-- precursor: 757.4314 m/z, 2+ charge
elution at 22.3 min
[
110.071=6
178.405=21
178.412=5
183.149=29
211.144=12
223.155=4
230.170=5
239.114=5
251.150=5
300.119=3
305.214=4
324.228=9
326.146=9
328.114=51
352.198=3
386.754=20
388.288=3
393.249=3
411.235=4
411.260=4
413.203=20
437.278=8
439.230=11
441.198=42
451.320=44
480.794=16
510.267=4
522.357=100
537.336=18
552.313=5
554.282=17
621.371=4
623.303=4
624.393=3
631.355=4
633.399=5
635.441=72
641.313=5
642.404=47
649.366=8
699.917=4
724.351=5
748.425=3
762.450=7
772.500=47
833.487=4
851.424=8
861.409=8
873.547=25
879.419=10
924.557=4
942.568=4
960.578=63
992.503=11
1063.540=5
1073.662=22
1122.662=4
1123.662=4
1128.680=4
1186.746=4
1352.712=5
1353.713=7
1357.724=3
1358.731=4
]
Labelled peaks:
m/z 451.320: y(1) +K[+304.2071]
m/z 522.357: y(2) +A
m/z 635.441: y(3) +L
m/z 772.500: y(4) +H
m/z 873.547: y(5) +T
m/z 437.278: y(5)²⁺
m/z 960.578: y(6) +S
m/z 480.794: y(6)²⁺
m/z 1073.662: y(7) +I
m/z 537.336: y(7)²⁺
m/z 1186.746: y(8) +I
m/z 642.404: y(9)²⁺ +P
m/z 699.917: y(10)²⁺ +D
m/z 328.114: b(3) +DDP
m/z 441.198: b(4) +I
m/z 554.282: b(5) +I
m/z 641.313: b(6) +S
m/z 879.419: b(8) +TH
m/z 992.503: b(9) +L
m/z 1063.540: b(10) +A
m/z 942.568: y(6)-H2O
m/z 633.399: y(9)-H2O²⁺
m/z 623.303: b(6)-H2O
m/z 724.351: b(7)-H2O
m/z 861.409: b(8)-H2O
m/z 300.119: a(3)
m/z 413.203: a(4)
m/z 851.424: a(8)
m/z 748.425: parent-H2O²⁺
m/z 183.149: internal PI-CO
m/z 211.144: internal PI
m/z 223.155: internal HL-CO
m/z 239.114: internal TH
m/z 251.150: internal HL
m/z 324.228: internal PII
m/z 326.146: internal STH
m/z 352.198: internal THL
m/z 411.260: internal PIIS
m/z 439.230: internal ISTH
m/z 649.366: internal PIISTH
m/z 110.071: immonium H
m/z 305.214: tag ion
Likeliest peptide: DDPIISTHLAK[+304.2071] 99%
PTMs: a TMTpro tag on K11 | Chemical formula: C61[13C]7H113N15[15N]2O21 | Precursor mass error: +0.7 ppm | Bond coverage: 10 of 10 | Neutral mass: 1512.848 Da | Order not fixed by the main ion series: none

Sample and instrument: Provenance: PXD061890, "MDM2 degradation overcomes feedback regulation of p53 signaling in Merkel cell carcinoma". Material from Homo sapiens was analysed. Cleavage enzyme: trypsin. The fragmentation method was HCD, and the measurements were made on Orbitrap Fusion Lumos.